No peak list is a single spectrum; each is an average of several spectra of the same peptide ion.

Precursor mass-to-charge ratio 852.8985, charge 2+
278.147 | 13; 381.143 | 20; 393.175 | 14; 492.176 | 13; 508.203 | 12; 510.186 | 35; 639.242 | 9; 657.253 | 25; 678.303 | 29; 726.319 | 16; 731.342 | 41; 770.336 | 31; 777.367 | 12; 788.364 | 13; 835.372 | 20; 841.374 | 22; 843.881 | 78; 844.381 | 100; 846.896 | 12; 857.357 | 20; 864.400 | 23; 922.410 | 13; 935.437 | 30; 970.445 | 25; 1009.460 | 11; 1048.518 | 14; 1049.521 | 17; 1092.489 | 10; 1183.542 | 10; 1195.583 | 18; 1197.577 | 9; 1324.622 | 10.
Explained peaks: 278.147 -> y2, 393.175 -> y3, 508.203 -> y4, 678.303 -> y6, 777.367 -> y7, 864.400 -> y8, 935.437 -> y9, 1048.518 -> y10, 1195.583 -> y11, 1324.622 -> y12, 731.342 -> y13(2+), 788.364 -> y14(2+), 381.143 -> b3, 510.186 -> b4, 657.253 -> b5, 770.336 -> b6, 841.374 -> b7, 1197.577 -> b11, 492.176 -> b4-H2O, 639.242 -> b5-H2O, 1009.460 -> b9-H2O, 843.881 -> p-H2O(2+), 844.381 -> p-NH3(2+), 1049.521 -> y10+i
Peptide: ENHEFLASVGLDDMK
Probability: 99%
Formula: C73H113N19O26S | Share of listed intensity explained: 83% | Bonds covered: 12 of 14

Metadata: The sample material stems from Zea mays. The fragments were produced by CID.